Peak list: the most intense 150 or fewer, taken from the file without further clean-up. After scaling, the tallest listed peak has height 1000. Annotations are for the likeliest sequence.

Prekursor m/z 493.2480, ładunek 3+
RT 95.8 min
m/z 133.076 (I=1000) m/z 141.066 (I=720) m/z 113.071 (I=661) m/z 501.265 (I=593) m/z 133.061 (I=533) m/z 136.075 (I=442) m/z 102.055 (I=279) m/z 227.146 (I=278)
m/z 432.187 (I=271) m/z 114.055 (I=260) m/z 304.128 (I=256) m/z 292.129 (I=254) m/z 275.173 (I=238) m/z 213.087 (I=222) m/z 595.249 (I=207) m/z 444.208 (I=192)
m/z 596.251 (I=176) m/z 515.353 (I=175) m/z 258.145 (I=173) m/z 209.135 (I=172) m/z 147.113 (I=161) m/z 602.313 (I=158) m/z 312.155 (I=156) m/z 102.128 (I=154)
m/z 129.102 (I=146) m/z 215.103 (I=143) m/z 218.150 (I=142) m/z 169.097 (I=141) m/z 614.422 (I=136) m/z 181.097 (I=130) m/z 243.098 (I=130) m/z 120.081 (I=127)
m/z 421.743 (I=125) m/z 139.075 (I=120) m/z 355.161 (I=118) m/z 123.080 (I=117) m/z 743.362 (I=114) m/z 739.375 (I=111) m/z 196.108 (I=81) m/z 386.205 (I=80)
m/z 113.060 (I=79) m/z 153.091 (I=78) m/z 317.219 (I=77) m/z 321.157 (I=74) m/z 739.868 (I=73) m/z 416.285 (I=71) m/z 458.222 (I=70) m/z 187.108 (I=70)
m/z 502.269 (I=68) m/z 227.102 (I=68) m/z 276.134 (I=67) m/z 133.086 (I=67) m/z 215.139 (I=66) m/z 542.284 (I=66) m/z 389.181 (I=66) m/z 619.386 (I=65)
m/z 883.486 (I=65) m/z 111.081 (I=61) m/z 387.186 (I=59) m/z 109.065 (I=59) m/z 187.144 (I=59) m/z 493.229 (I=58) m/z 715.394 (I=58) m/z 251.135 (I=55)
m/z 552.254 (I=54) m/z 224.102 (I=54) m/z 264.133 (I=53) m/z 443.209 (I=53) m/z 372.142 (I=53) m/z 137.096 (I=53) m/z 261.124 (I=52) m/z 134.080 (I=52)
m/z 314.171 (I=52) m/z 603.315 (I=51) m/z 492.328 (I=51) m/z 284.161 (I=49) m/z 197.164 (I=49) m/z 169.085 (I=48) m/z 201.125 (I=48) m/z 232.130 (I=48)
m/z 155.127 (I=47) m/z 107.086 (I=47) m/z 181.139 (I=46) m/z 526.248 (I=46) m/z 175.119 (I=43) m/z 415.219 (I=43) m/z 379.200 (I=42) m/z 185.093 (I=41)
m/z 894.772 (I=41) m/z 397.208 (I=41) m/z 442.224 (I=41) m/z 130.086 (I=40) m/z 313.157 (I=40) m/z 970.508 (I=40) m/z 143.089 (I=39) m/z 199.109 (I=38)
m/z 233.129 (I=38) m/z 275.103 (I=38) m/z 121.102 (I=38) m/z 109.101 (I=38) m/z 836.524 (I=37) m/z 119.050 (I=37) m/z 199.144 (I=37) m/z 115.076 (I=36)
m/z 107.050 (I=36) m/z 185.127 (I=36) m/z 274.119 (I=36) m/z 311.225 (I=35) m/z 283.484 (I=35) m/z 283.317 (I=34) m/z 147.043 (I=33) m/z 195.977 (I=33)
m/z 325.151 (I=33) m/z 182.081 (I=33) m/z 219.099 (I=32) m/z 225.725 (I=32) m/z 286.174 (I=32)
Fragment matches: 147.113 is y1, 275.173 is y2, 501.265 is y4, 251.135 is y4^2+, 602.313 is y5, 715.394 is y6, 883.486 is y8, 141.066 is b1, 304.128 is b2, 432.187 is b3, 595.249 is b4, 129.102 is y1-18, 130.086 is y1-17, 258.145 is y2-17, 386.205 is y3-18, 387.186 is y3-17, 113.071 is a1, 276.134 is a2, 286.174 is int. ALT, 355.161 is int. PEQ, 389.181 is int. QYP, 102.055 is imm. E, 136.075 is imm. Y, 502.269 is y4 iso1, 603.315 is y5 iso1
Likeliest peptide: (carb)-PYQYPALTPEQK, probability 99%
PTMs: carbamylation on the N-terminus
Chemical formula: C68H100N16O21
Cleavages seen: 9 of 11
Protein: Fructose-bisphosphate aldolase A (ALDOA, P04075)
Organism: Homo sapiens
Neutral mass: 1476.722 Da
Residues whose order the peaks leave open: P5-A6, P9-E10

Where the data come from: The sample analysed here came from Homo sapiens. Recorded for this sample: method: SILAC-SPROX, Q Exactive; silac mixed cell lines: MCF-7 and MDA-MB-231. Digestion protease: trypsin. Spectra were acquired by HCD fragmentation.